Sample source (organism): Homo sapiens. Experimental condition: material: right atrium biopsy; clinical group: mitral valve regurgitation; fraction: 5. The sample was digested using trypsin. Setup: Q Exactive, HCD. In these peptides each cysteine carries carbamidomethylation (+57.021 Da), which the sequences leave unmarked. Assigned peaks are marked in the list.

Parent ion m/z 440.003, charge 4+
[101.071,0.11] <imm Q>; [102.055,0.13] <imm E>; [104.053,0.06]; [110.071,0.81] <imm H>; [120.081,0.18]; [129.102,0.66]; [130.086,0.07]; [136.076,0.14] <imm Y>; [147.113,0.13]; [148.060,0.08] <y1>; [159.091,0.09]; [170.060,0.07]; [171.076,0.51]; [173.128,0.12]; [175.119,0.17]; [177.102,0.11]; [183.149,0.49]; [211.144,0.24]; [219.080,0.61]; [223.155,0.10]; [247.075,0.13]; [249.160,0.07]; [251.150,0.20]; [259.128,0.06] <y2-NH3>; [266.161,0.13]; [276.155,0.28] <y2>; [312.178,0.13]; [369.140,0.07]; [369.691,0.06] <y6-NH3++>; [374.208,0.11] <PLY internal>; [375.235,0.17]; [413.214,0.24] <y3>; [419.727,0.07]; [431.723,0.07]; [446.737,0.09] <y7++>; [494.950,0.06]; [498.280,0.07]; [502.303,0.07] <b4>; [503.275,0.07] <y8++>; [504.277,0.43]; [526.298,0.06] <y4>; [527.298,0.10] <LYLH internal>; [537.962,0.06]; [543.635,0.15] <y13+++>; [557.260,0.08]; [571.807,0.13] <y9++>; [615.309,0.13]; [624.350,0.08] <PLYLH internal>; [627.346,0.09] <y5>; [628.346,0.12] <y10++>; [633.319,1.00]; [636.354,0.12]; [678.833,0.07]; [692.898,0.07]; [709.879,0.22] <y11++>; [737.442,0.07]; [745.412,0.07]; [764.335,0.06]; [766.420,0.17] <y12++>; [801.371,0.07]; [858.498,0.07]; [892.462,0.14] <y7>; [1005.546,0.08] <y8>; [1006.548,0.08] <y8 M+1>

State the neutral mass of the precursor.
In daltons, 1755.983, from (m/z − 1.00728) × 4.

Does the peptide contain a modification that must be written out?
No reportable modification.

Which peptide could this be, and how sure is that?
KPLYLHLHQTLHKE
Probability: 99%

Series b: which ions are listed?
b4.